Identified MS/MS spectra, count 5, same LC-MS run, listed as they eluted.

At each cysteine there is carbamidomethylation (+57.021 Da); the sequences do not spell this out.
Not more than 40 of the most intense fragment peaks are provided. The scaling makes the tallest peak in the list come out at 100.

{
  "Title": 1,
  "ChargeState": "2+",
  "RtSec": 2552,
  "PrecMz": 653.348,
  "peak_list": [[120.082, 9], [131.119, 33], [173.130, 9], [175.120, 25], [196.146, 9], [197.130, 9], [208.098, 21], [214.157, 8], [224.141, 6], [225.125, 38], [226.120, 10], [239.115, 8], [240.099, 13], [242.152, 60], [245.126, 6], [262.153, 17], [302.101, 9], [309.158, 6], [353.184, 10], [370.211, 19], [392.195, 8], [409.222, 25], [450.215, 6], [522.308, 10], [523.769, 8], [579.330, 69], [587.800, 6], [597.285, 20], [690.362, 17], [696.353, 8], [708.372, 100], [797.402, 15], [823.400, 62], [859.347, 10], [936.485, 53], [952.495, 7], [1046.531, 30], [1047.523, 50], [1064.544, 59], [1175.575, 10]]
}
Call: LQQLDEGLFSR - high
Modifications: none | Elemental formula: C57H92N16O19 | Calculated mass: 1304.6725 Da | Backbone bonds with an ion: 9 of 10
Matched peaks: 708.372 = y6, 579.330 = y5, 823.400 = y7, 242.152 = b2, 1064.544 = y9, 936.485 = y8, 1047.523 = y9-17, 225.125 = b2-17, 1046.531 = y9-18, 409.222 = y3, 175.120 = y1, 370.211 = b3, 262.153 = y2, 690.362 = y6-18, 353.184 = b3-17, 1175.575 = y10-17, 522.308 = y4, 120.082 = imm F, 302.101 = int DEG, 392.195 = y3-17, 523.769 = y9-18^2+, 214.157 = a2, 245.126 = y2-17, 224.141 = b2-18, 587.800 = y10-18^2+

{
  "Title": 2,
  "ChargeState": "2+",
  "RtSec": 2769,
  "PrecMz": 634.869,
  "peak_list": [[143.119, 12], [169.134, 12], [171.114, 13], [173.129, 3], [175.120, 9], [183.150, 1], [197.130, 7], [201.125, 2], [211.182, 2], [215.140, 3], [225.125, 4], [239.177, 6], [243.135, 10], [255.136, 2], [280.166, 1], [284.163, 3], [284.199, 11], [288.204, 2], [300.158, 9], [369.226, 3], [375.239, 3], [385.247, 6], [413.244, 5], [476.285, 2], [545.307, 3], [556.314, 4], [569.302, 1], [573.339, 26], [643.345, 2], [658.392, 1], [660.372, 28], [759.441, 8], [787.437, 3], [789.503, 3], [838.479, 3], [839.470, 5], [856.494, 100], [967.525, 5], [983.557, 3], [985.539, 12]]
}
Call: LGIEPVSPTSLR - high
Modifications: none | Elemental formula: C56H97N15O18 | Calculated mass: 1267.7136 Da | Backbone bonds with an ion: 10 of 11
Matched peaks: 856.494 = y8, 660.372 = y6, 573.339 = y5, 171.114 = b2, 169.134 = int PV-28, 143.119 = a2, 985.539 = y9, 284.199 = b3, 243.135 = int IE, 175.120 = y1, 300.158 = int GIE, 759.441 = y7, 197.130 = int PV, 385.247 = a4, 967.525 = y9-18, 839.470 = y8-17, 413.244 = b4, 225.125 = int IE-18, 556.314 = y5-17, 284.163 = int PVS, 173.129 = int SL-28, 215.140 = int IE-28, 375.239 = y3, 838.479 = y8-18, 476.285 = y4, 288.204 = y2, 643.345 = y6-17, 201.125 = int SL

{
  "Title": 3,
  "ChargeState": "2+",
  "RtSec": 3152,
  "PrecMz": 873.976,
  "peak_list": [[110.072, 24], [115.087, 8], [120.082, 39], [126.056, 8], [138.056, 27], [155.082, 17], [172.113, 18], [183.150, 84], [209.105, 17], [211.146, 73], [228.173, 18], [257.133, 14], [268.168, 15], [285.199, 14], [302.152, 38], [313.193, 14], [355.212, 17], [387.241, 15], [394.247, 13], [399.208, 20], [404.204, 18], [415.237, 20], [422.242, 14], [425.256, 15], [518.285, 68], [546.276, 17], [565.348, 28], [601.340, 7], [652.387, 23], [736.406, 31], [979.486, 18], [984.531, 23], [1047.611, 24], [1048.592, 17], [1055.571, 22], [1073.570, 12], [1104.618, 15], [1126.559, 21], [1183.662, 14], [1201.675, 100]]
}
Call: PLMGFPGPGLQSPLHAK - high
Modifications: none | Elemental formula: C81H127N21O20S | Calculated mass: 1745.9287 Da | Backbone bonds with an ion: 8 of 16
Matched peaks: 1201.675 = y12, 183.150 = a2, 211.146 = b2, 518.285 = a5, 120.082 = imm F, 302.152 = int LMG, 565.348 = y5, 110.072 = imm H, 1047.611 = y10, 652.387 = y6, 399.208 = b4, 155.082 = int PG, 209.105 = int HA, 546.276 = b5, 355.212 = y3, 1104.618 = y11, 268.168 = int PGL, 1183.662 = y12-18, 422.242 = int PGPGL, 601.340 = y12^2+

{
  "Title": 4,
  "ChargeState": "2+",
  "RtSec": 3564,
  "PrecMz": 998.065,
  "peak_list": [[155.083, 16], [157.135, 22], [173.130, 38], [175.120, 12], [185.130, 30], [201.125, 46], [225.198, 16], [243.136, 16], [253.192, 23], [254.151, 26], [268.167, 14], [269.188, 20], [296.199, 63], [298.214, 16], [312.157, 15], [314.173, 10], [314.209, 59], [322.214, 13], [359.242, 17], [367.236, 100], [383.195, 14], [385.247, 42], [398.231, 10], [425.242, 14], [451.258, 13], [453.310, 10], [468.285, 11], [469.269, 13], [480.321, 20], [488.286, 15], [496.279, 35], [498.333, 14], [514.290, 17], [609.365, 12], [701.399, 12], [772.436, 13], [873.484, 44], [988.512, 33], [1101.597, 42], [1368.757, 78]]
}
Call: SLLALEPGILDTANVEALR - high
Modifications: none | Elemental formula: C88H151N23O29 | Calculated mass: 1994.1048 Da | Backbone bonds with an ion: 13 of 18
Matched peaks: 367.236 = b4-18, 1368.757 = y13, 296.199 = b3-18, 314.209 = b3, 201.125 = b2, 873.484 = y8, 385.247 = b4, 1101.597 = y10, 173.130 = a2, 496.279 = int PGILD, 988.512 = y9, 185.130 = int LA, 157.135 = int LA-28, 480.321 = b5-18, 359.242 = y3, 243.136 = int LE, 298.214 = int LLA, 155.083 = int PG, 488.286 = y4, 268.167 = int PGI, 498.333 = b5, 772.436 = y7, 701.399 = y6, 175.120 = y1, 609.365 = b6-18, 314.173 = int ALE

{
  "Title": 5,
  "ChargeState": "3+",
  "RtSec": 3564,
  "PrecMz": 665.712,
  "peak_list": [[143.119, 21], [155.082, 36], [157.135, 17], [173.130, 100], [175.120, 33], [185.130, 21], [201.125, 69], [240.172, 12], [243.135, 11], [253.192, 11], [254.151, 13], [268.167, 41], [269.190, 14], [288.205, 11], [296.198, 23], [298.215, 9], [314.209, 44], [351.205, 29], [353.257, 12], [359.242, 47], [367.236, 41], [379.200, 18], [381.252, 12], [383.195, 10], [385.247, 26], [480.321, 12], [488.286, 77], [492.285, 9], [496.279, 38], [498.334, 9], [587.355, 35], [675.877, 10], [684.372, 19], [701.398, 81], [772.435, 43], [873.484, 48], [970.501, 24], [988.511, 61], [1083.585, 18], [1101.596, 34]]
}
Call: SLLALEPGILDTANVEALR - high
Modifications: none | Elemental formula: C88H151N23O29 | Calculated mass: 1994.1048 Da | Backbone bonds with an ion: 14 of 18
Matched peaks: 173.130 = a2, 701.398 = y6, 488.286 = y4, 201.125 = b2, 988.511 = y9, 873.484 = y8, 359.242 = y3, 314.209 = b3, 772.435 = y7, 268.167 = int PGI, 367.236 = b4-18, 496.279 = int PGILD, 155.082 = int PG, 587.355 = y5, 1101.596 = y10, 175.120 = y1, 351.205 = y6^2+, 385.247 = b4, 970.501 = y9-18, 296.198 = b3-18, 185.130 = int LA, 684.372 = y6-17, 1083.585 = y10-18, 157.135 = int LA-28, 381.252 = int PGIL, 480.321 = b5-18, 243.135 = int LE, 288.205 = y2, 675.877 = y13-18^2+, 298.215 = int LLA, 498.334 = b5

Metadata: The analysed material came from Homo sapiens. Fragmentation by HCD.